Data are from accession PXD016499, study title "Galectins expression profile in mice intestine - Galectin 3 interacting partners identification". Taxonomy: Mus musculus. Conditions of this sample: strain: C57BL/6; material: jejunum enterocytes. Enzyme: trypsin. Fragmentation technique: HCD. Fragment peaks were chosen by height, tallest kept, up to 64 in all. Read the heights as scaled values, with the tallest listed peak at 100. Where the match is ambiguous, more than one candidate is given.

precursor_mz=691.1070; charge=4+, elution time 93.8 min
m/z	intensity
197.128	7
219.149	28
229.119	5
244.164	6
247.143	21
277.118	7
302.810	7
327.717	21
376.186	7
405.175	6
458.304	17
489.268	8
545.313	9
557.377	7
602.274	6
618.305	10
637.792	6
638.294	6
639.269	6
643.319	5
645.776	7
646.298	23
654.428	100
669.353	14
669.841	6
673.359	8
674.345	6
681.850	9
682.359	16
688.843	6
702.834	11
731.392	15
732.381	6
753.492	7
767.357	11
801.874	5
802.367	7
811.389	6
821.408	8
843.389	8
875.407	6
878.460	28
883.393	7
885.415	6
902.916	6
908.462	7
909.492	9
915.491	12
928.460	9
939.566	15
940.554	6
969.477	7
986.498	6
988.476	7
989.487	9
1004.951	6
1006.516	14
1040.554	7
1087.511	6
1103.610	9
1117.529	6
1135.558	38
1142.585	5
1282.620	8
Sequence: unidentified
Measured neutral mass: 2760.399 Da